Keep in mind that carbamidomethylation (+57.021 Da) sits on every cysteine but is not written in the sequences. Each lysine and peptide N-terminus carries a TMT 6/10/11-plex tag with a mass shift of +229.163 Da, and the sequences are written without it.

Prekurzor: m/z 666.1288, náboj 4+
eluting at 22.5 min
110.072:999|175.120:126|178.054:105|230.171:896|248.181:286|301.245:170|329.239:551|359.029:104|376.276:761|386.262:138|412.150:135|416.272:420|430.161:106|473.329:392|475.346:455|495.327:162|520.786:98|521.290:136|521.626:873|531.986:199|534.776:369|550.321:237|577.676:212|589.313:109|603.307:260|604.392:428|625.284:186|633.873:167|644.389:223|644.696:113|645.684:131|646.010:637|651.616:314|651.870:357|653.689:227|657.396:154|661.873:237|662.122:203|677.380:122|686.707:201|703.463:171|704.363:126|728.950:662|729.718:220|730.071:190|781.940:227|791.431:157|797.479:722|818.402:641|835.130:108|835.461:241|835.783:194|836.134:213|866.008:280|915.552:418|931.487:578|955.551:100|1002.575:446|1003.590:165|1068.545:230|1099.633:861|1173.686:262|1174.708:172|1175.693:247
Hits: {"CGSLGNIHHKPGGGQVEVK": "99%"}
Modified residues: only the fixed ones; Chemical formula: C107[13C]12H196N31[15N]3O32S; Calculated monoisotopic mass: 2660.4789 Da; Cleavages seen: 11 of 18; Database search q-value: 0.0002; Measured neutral mass: 2660.486 Da; Residues whose order the peaks leave open: C1-G5, G12-Q15
Fragment assignments: y1 376.276, y2 475.346, y3 604.392, y4 703.463, y8 1002.575, y9 1099.633, y9 2+ 550.321, y10 2+ 728.950, y11 2+ 797.479, y11 3+ 531.986, y12 2+ 866.008, y12 3+ 577.676, b5 704.363, b6 818.402, b7 931.487, b8 1068.545, b8 2+ 534.776, b9 2+ 603.307, b10 2+ 781.940, b10 3+ 521.626, b15 3+ 653.689, b16 3+ 686.707, b17 3+ 729.718, precursor-NH3 4+ 661.873, internal HK 495.327, imm. H 110.072, cleaved tag 230.171, precursor-NH3 4+ M+1 662.122

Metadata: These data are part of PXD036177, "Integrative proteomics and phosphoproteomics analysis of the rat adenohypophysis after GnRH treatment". Sample source (organism): Rattus norvegicus. The sample: material: adenohypophysis; multiplexed conditions: negative control and GnRH (gonadorelin) treated. Cleavage enzyme: trypsin. Instrument: Q Exactive HF (fragmentation by HCD).